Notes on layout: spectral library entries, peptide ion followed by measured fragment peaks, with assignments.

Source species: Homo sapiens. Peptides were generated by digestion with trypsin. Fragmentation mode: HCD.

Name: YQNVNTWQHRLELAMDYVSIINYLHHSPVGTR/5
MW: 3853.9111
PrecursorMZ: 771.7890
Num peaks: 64
110.07 7 immonium H
119.05 6
136.08 66 immonium Y
173.13 13 SI-CO internal
181.10 10
201.12 5 SI internal
228.13 7 IN internal
263.14 24 YV internal
292.13 14 b2
311.14 5
333.19 4 y3
380.16 9
391.19 7 INY internal
398.17 8
406.17 7 b3
445.73 11 y8++
465.25 4 y12+++
493.25 9
502.27 4 y9++
529.31 19 y5
531.95 8 y14+++
583.81 9 y10++
616.34 24 y6
632.31 5 y11-NH3++
640.83 33 y11++
658.33 9
667.32 12 b16+++
696.03 8
697.37 46 y12++
753.40 33 y7
753.91 20 y13++
785.38 7 b12++
788.42 8 y14-H2O++
788.92 9 y14-NH3++
797.43 100 y14++
839.44 4
841.91 7 b13++
842.42 9 b13++ iso1
846.96 14 y15++
847.46 18 y15++ iso1
854.92 10
855.42 12
877.44 13 b14++
877.94 17 b14++ iso1
890.46 24 y8
892.21 10
892.46 10
928.99 5
942.96 8 b15++
978.50 4
986.01 4 y17++
986.50 8 y17++ iso1
991.96 6 b16-NH3++
1000.47 80 b16++
1003.54 6 y9
1068.00 7
1082.01 45 b17++
1117.55 4
1131.54 8 b18++
1166.05 13 b19-H2O++
1166.56 21 b19-H2O++ iso1
1175.05 5 b19++
1280.63 6 y11
1281.64 6 y11 iso1
Estimated confidence: 99%

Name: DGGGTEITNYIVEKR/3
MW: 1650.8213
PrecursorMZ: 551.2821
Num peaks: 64
120.08 8
127.05 15
129.10 17
131.08 7 GT-CO internal
136.08 68 immonium Y
141.07 7 GT-H2O internal
145.06 40 a2
147.11 9
157.06 7
157.13 6
159.08 9 GT internal
173.06 52 b2
175.12 44 y1
185.06 7
197.13 7 IT-H2O internal
198.09 12 TN-H2O internal
201.12 12
203.10 12 TE-CO internal
215.14 18 IT internal
216.10 24 TN internal
230.08 18 b3
231.10 16 TE internal
255.11 6
266.17 8 y4++
270.11 17 GTE-H2O internal
278.11 7 NY internal
286.19 8 y2-NH3
287.10 8 b4
288.12 8 GTE internal
288.20 9
303.21 43 y2
311.17 6
322.71 5 y5++
326.17 10
327.13 17
345.14 9 GGTE internal
352.13 7
370.14 10 b5-H2O
379.16 11 TNY internal
412.15 8
415.23 7 y3-NH3
422.20 6
432.26 29 y3
440.22 6
481.17 9
492.25 8 ITNY internal
499.18 11 b6-H2O
511.79 22 y8++
531.33 95 y4
568.33 16 y9++
601.33 7
623.84 11 y10-H2O++
644.41 72 y5
654.40 9
688.37 7
713.31 6 b8-H2O
801.45 6
807.47 51 y6
856.44 6
904.49 13 y7-NH3
921.52 52 y7
1005.55 6 y8-NH3
1022.56 100 y8
1135.65 22 y9
Estimated confidence: 99%

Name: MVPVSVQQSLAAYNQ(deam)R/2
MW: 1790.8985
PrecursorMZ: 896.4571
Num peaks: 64
158.10 5
168.06 3
169.13 32 VP-CO internal
175.12 7 y1
186.12 6
187.11 3 VS internal
197.13 24 VP internal
203.12 21 a2
231.11 11 b2
257.12 3 QQ internal
266.15 14 PVS-H2O internal
284.16 23 PVS internal
300.14 2
304.16 2 y2
315.17 3 SVQ internal
328.17 9 b3
337.22 5
355.23 5
365.22 18
366.14 2
374.16 4
383.23 8 VPVS internal
400.25 2
418.20 11 y3
427.23 3 b4
496.26 4 b5-H2O
511.29 12 PVSVQ internal
514.27 3 b5
581.27 16 y4
595.33 4 b6-H2O
639.35 8 PVSVQQ internal
652.30 22 y5
722.35 3
723.34 31 y6
726.38 4
737.87 2
738.37 3
738.87 3
772.39 9 y14-H2O++
772.89 12 y14-NH3++
780.91 4
781.40 100 y14++
830.93 3 y15++
831.45 2
836.43 13 y7
839.46 4
910.49 4
922.46 3
923.46 34 y8
981.53 3
1033.50 3 y9-H2O
1034.48 4 y9-NH3
1051.51 38 y9
1089.49 6
1161.56 4 y10-H2O
1162.55 10 y10-NH3
1178.58 4
1179.57 57 y10
1278.64 20 y11
1348.65 5 y12-NH3
1364.70 3
1365.67 61 y12
1464.74 8 y13
1561.79 29 y14
Estimated confidence: 95%